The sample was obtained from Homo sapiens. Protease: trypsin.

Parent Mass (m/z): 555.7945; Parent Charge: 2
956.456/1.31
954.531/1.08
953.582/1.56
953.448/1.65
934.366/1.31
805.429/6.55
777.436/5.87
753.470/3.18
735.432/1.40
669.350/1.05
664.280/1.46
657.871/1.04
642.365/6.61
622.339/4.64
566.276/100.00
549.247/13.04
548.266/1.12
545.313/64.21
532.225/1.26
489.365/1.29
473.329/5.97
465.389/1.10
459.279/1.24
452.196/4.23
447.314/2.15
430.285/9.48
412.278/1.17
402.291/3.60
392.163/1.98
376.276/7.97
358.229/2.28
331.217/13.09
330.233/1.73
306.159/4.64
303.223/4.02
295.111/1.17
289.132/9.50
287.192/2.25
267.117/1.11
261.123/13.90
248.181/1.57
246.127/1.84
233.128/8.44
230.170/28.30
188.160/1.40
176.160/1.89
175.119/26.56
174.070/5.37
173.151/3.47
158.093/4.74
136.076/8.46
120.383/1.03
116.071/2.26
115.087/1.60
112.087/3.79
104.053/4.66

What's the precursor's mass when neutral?
Applying (m/z − 1.00728) × 2 yields 1109.574 Da.

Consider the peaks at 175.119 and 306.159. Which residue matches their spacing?
The peaks are 131.040 apart, matching methionine (M) with residue mass 131.040.

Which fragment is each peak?
104.053 imm(M), 112.087 imm(R-NH3), 136.076 imm(Y), 158.093 y1-NH3, 175.119 y1, 230.170 cleaved tag, 233.128 int PY-CO, 261.123 int PY, 267.117 int YM-CO, 289.132 y2-NH3, 295.111 int YM, 303.223 a1, 306.159 y2, 331.217 b1, 392.163 int PYM, 402.291 a2, 412.278 b2-H2O, 430.285 b2, 452.196 y3-NH3, 545.313 b3, 548.266 y4-H2O, 549.247 y4-NH3, 566.276 y4, 642.365 b4, 664.280 y5-NH3, 777.436 a5, 805.429 b5

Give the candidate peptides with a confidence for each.
- (+229.16)-TVDPYMR, probability 99%

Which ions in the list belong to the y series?
y1, y2 and y4.

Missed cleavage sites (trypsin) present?
No, none.

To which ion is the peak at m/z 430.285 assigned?
For m/z 430.285, the assignment is b2: the first 2 residues (TV), charge 1+.